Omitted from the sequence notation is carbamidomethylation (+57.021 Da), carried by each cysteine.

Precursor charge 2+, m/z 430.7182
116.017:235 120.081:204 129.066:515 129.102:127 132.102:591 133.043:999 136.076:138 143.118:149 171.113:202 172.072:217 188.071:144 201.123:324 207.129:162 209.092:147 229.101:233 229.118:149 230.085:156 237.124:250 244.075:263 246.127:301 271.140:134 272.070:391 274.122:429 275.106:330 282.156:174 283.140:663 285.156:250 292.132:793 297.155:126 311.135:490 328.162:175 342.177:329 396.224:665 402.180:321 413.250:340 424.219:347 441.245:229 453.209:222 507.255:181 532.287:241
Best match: LGNGVQCL [99%]
Modifications: only the fixed ones
Precursor error: -0.4 ppm
Intensity explained: 43%
Backbone bonds with an ion: 6 of 7
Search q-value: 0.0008
Protein match: Neutrophil elastase (ELANE, P08246)
Measured neutral mass: 859.422 Da
Specificity: one end was not made by the enzyme
Order taken from the database: L1-G2
Marked peaks:
y1 132.10
C(cam) immonium 133.04
a2 143.12
b2 171.11
internal-NGV 271.14
y2-18 274.12
b3 285.16
y2 292.13
internal-GNGV 328.16
b4 342.18
y3-18 402.18
a5 413.25
b5-17 424.22
b5 441.25

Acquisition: Source organism: Homo sapiens. Experimental condition: material: sputum. Peptides were generated by digestion with trypsin. The instrument was Q Exactive HF.